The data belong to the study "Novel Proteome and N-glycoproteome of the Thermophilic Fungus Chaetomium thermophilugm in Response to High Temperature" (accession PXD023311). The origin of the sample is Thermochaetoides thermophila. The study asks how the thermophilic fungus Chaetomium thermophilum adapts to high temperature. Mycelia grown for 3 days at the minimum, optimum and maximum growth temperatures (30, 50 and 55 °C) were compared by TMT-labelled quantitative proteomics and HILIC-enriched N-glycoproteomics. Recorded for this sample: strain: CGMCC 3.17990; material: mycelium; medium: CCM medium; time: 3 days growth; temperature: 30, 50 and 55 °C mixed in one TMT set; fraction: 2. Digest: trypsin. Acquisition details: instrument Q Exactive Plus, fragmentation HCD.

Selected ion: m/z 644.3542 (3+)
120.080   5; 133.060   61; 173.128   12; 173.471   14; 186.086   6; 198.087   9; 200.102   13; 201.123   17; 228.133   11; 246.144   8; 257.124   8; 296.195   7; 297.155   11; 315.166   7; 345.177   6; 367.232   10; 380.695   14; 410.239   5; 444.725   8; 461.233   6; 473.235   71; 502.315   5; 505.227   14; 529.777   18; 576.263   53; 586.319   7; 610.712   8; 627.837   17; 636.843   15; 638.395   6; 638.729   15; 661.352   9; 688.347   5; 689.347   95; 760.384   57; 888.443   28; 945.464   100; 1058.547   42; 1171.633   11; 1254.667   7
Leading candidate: [TMT6plex]-C[Carbamidomethyl]DAIAQGLITVVQSLN, 99%
Mods: a TMT 6/10/11-plex tag on the N-terminus and carbamidomethylation on C1; Chemical formula: C80[13C]4H144N21[15N]O27S; Monoisotopic mass: 1930.0397 Da; Intensity explained: 69%; Protein's organism: Chaetomium thermophilum; Precursor neutral mass: 1930.041 Da; Peptide ends: one end was not made by the enzyme; Order not shown by the fragments: C1-D2, T10-V12, Q13-S14
Fragment assignments: 133.060 -> y1 +N | 246.144 -> y2 +L | 461.233 -> y4 +QS | 505.227 -> b2 +[TMT6plex]-C[Carbamidomethyl]D | 576.263 -> b3 +A | 689.347 -> b4 +I | 760.384 -> b5 +A | 888.443 -> b6 +Q | 945.464 -> b7 +G | 1058.547 -> b8 +L | 1171.633 -> b9 +I | 228.133 -> y2-H2O | 315.166 -> y3-H2O | 1254.667 -> b10-H2O | 661.352 -> a4 | 173.128 -> internal TV-CO | 186.086 -> internal QG | 200.102 -> internal AQ | 201.123 -> internal TV | 257.124 -> internal AQG